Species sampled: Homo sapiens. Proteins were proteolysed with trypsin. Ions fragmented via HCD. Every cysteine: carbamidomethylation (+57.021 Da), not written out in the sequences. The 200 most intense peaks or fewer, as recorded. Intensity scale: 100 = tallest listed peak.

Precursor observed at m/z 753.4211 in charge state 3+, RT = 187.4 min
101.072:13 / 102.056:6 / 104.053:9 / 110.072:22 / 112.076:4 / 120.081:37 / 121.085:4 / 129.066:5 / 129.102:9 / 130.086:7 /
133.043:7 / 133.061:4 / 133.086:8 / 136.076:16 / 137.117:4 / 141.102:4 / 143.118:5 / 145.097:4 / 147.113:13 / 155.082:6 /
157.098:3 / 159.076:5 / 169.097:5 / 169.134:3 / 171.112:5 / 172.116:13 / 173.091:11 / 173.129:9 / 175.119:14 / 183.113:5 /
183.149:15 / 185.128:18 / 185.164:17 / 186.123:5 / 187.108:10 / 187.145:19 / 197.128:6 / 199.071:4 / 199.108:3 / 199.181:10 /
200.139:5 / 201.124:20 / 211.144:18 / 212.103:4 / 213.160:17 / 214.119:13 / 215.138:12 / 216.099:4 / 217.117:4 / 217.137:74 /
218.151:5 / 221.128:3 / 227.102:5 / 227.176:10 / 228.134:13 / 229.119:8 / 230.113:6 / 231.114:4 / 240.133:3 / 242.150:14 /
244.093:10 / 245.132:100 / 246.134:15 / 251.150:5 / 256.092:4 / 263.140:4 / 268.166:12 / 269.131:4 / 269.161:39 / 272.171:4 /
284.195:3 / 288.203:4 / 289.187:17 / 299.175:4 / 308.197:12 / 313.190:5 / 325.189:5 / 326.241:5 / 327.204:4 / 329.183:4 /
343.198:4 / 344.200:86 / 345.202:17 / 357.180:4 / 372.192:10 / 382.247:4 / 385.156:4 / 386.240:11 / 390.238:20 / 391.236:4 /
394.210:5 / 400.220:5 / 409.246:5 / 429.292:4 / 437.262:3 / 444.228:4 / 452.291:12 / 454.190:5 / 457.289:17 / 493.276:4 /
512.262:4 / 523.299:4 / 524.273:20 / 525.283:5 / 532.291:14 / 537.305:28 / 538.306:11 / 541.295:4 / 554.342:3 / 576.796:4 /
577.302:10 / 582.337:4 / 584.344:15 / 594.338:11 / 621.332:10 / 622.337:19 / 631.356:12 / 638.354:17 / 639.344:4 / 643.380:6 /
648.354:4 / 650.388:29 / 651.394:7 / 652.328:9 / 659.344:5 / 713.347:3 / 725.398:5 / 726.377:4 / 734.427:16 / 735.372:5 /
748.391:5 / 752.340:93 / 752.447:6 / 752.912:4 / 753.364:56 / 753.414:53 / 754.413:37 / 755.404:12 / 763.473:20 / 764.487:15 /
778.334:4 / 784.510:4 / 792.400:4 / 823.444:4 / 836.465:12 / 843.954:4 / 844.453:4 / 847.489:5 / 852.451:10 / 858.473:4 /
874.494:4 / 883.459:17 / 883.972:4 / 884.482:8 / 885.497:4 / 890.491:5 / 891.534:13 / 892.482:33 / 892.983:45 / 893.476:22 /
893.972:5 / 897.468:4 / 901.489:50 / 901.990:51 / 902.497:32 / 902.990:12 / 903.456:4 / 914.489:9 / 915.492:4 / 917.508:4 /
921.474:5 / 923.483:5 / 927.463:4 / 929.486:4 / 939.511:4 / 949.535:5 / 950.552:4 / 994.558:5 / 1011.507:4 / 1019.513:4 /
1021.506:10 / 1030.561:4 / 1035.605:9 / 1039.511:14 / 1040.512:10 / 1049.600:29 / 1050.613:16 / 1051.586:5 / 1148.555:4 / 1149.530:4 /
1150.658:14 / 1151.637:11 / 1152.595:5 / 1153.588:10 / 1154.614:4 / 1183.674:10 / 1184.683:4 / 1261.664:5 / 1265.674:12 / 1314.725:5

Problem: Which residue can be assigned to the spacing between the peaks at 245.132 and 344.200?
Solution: gap=99.068; residue=valine (V); residue mass=99.068

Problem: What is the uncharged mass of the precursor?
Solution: 2257.241 Da, the result of (m/z minus 1.00728) times 3.

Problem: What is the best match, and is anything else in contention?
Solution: MIVLPPLTDQTGTQLIFTAAK
Confidence in the match: very strong, 99%
Alternatives: none

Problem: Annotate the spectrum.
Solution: imm Q 101.072, imm M 104.053, imm F 120.081, imm F iso1 121.085, y1-H2O 129.102, y1-NH3 130.086, y3++ 145.097, y1 147.113, int TA-H2O 155.082, int TG 159.076, int TA 173.091, int LP-CO 183.149, int IV-CO 185.164, y4-NH3++ 187.108, int LT-CO 187.145, int LT-H2O 197.128, int LI-CO 199.181, y2-H2O 200.139, y2-NH3 201.124, int LP 211.144, int QT-H2O 212.103, int IV 213.160, int LT 215.138, int DQ-CO 216.099, a2 217.137, y2 218.151, int LI 227.176, int QT 230.113, int QL 242.150, int DQ 244.093, b2 245.132, b2 iso1 246.134, y5++ 269.161, y3 289.187, int LPP 308.197, int TQL-H2O 325.189, int TQL 343.198, b3 344.200, b3 iso1 345.202, y4 390.238, int GTQL 400.220, int PPLT 409.246, a4 429.292, y8-H2O++ 437.262, b4 457.289, int PPLTD 524.273, y5 537.305, y5 iso1 538.306, b5 554.342, y6 650.388, y6 iso1 651.394, int PPLTDQ 652.328, y7 763.473, y16-H2O++ 843.954, y16-H2O++ iso1 844.453, y8-NH3 874.494, y8 891.534, y17-H2O++ 892.482, y17-NH3++ 892.983, y17++ 901.489, y17++ iso1 901.990, y17++ iso2 902.497, y10 1049.600, y10 iso1 1050.613, y11 1150.658, y12-NH3 1261.664

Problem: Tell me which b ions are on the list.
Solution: b2, b3, b4 and b5.

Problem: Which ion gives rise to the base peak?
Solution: At m/z 245.132: b2, corresponding to the first 2 residues (MI), charge 1+.